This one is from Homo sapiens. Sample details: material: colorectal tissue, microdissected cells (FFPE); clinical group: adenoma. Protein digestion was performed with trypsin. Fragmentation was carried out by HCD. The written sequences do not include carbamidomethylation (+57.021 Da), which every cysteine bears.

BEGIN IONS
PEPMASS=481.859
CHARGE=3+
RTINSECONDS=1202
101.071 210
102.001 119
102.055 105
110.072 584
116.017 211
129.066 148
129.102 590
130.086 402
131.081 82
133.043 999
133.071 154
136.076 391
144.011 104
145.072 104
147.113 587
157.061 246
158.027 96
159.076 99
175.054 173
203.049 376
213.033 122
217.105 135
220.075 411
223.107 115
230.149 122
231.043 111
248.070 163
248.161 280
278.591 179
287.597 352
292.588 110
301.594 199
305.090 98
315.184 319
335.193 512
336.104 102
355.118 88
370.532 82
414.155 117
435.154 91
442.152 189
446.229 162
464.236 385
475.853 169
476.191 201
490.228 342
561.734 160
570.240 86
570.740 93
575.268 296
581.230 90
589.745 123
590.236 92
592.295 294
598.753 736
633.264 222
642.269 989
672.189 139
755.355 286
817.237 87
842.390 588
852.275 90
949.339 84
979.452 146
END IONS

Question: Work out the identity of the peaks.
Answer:
imm. Q: 101.071
imm. E: 102.055
imm. H: 110.072
y1-H2O+: 129.102
y1-NH3+: 130.086
a1+: 133.043
imm. Y: 136.076
y1+: 147.113
a2+: 220.075
y2-H2O+: 230.149
b2+: 248.070
y2+: 248.161
b5-H2O++: 292.588
b5++: 301.594
b3+: 305.090
y3+: 335.193
b6-H2O++: 336.104
GCH internal: 355.118
SGCH internal: 442.152
y4-H2O+: 446.229
y4+: 464.236
parent-H2O+++: 475.853
parent-H2O+++ 13C: 476.191
y8++: 490.228
y9-NH3++: 561.734
y9++: 570.240
y9++ 13C: 570.740
y5-NH3+: 575.268
y10-H2O++: 589.745
y10-NH3++: 590.236
y5+: 592.295
y10++: 598.753
y11-H2O++: 633.264
y11++: 642.269
y6+: 755.355
y7+: 842.390
b7+: 852.275
y8+: 979.452

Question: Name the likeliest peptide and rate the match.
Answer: CSGCHSYQESTK - 0.99